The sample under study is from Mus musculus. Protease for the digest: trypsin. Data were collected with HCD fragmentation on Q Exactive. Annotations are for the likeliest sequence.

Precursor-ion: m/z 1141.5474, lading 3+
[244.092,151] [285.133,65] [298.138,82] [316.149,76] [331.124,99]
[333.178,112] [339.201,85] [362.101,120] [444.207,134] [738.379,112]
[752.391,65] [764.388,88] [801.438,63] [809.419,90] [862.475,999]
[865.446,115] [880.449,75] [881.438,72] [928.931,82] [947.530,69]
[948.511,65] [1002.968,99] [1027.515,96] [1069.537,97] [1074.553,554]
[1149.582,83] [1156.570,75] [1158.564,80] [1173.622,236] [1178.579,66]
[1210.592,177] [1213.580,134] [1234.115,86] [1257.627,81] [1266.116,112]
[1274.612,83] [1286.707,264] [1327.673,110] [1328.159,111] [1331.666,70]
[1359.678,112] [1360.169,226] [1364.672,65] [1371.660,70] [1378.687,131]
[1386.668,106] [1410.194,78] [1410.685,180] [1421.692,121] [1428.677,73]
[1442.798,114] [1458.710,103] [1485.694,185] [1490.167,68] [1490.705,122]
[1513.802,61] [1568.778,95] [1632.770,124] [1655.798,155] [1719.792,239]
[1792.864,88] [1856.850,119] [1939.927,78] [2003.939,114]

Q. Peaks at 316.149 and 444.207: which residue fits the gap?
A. The spacing of 128.058 matches glutamine (Q), whose residue mass is 128.059.

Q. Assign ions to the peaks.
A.
764.388 y6
865.446 y7 +T
1069.537 y9 +GF
1156.570 y10 +S
1213.580 y11 +G
1371.660 y13 +GT
1428.677 y14 +G
1485.694 y15 +G
1632.770 y16 +F
1719.792 y17 +S
1856.850 y18 +H
928.931 y18++
2003.939 y19 +F
1210.592 y23++
1274.612 y24++ +Q
1359.678 y26++ +GL
1410.194 y27++ +T
316.149 b3 +LSD
444.207 b4 +Q
948.511 y8-CH4SO
1149.582 y11-CH4SO
1364.672 y14-CH4SO
1410.685 y14-H2O
1421.692 y15-CH4SO
1568.778 y16-CH4SO
1655.798 y17-CH4SO
1792.864 y18-CH4SO
1939.927 y19-CH4SO
1266.116 y24-NH3++
1327.673 y26-CH4SO++
298.138 b3-H2O
331.124 SDQ internal
1360.169 y26++ isotope

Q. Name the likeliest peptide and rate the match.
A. LSDQC(cam)TGLQGFLVFHSFGGGTGSGFTSLLM(ox)ER
Assignment confidence: very high, 99%
Likely also present: ALQDPNVAAFMVEPIQGEAGVIVPDPGYLTGVR, 3+, precursor 1141.93. Ions: b7 738.379, b8 809.419, y8 862.475, b9 880.449, b10 1027.515, y10 1074.553, b11 1158.564, y11 1173.622, b12 1257.627, y12 1286.707, b13 1386.668, y14 1442.798